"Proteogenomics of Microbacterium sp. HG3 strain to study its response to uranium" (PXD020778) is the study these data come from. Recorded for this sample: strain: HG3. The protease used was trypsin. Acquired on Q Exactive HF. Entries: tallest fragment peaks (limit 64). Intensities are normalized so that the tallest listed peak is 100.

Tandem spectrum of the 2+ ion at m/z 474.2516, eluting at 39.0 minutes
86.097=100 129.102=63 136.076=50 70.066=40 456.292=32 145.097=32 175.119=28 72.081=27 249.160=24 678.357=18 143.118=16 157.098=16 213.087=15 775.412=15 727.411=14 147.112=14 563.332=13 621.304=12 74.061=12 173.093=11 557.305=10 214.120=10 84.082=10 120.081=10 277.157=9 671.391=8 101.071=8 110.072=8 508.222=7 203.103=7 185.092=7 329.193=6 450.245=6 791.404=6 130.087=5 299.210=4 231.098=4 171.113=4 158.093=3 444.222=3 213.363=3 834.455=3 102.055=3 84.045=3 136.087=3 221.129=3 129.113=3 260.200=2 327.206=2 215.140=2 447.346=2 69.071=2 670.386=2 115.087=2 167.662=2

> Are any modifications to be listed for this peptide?
Negative.

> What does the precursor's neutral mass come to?
The calculation (m/z − 1.00728) × 2 returns 946.489 Da.

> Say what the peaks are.
86.097 → Imm-L/I
70.066 → Imm-P
145.097 → a2
175.119 → y1
678.357 → y5
775.412 → y6
563.332 → y4
74.061 → a1
173.093 → b2
120.081 → Imm-F
101.071 → Imm-Q
450.245 → y3
158.093 → y1-NH3
84.045 → Imm-Q-NH3
129.113 → Imm-R

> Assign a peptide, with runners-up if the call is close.
  TAPDLFQR (98%)
Probably mixed in: GVGLLDM(ox)AR, 2+, precursor 474.25. Ions: b2 157.098, b3 214.120, b4 327.206, y4 508.222, y5 621.304